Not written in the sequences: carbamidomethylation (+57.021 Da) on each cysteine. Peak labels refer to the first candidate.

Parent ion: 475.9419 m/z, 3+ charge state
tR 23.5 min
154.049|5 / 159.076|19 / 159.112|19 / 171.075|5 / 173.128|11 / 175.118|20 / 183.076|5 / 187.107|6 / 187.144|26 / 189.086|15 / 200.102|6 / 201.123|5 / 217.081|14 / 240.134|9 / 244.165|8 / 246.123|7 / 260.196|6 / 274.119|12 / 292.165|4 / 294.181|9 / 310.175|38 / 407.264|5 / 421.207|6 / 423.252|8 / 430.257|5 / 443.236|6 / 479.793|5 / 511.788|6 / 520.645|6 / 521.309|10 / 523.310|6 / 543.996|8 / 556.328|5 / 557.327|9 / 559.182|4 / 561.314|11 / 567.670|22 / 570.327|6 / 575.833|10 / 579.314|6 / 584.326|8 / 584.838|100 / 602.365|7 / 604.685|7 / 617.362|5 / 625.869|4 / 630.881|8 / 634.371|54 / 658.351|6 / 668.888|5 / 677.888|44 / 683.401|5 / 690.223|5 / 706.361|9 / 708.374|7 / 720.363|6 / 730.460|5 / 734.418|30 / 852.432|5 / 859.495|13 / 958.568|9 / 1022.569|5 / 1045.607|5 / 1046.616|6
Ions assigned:
| m/z | ion |
|---|---|
| 310.18 | y2 |
| 556.33 | y9++ |
| 584.84 | y10++ |
| 634.37 | y11++ |
| 423.25 | y11+++ |
| 677.89 | y12++ |
| 159.08 | b2 |
| 859.50 | b9 |
| 430.26 | b9++ |
| 292.17 | y2-H2O |
| 421.21 | y3-H2O |
| 575.83 | y10-H2O++ |
| 668.89 | y12-H2O++ |
| 240.13 | b3-H2O |
| 159.11 | internal SV-CO |
| 187.11 | internal SV |
Peptide candidates:
1. ASVGFK[Trimethyl]AGVKEYK: 0.75
2. ASVGFKAGVK[Trimethyl]EYK: 0.10

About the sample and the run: The sample originates from Nicotiana benthamiana. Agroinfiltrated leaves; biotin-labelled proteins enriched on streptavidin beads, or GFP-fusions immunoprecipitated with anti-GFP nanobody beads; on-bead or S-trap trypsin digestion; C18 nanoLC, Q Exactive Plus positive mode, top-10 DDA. Experimental condition: material: leaf. Digestion of the proteins employed trypsin. Dissociation method: HCD.